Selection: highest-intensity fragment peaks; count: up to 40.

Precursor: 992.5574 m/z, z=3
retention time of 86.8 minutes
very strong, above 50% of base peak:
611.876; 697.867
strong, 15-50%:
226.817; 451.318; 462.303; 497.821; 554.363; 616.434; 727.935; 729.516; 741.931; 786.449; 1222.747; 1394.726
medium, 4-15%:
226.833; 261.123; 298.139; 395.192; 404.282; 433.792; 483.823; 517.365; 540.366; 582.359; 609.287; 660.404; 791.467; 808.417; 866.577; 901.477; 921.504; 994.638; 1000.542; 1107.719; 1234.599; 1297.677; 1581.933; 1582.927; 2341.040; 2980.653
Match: [TMTpro]-VLVLHGAIDPYVPPAEVDGFMK[TMTpro] (almost certain, 99%)
Mods: a TMTpro tag on the N-terminus and a TMTpro tag on K22; Chemical formula: C127[13C]14H221N27[15N]4O36S; Theoretical neutral mass: 2974.6487 Da; Precursor mass error: +0.6 ppm; Matched intensity: 82%; Bond coverage: 18 of 21; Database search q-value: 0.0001; Protein: Dienelactone hydrolase family protein (Bd0982, Q6MP81); Residues: 181-202; Precursor neutral mass: 2974.650 Da; Residues the ladder does not order: P14-E16, G19-F20
Ion assignments:
451.318  y1
582.359  y2
786.449  y4
901.477  y5
1000.542  y6
1297.677  y9
1394.726  y10
697.867  y10²⁺
404.282  b1
517.365  b2
616.434  b3
729.516  b4
866.577  b5
433.792  b5²⁺
462.303  b6²⁺
994.638  b7
497.821  b7²⁺
1107.719  b8
554.363  b8²⁺
1222.747  b9
611.876  b9²⁺
660.404  b10²⁺
741.931  b11²⁺
1581.933  b12
791.467  b12²⁺
261.123  PY internal
298.139  PAE internal
395.192  PPAE internal
609.287  PPAEVD internal
1582.927  b12+i

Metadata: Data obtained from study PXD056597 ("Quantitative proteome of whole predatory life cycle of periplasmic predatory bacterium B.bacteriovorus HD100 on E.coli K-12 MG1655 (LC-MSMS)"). Taxon: Bdellovibrio bacteriovorus HD100. The protease here was trypsin. Instrument used: Orbitrap Fusion Lumos.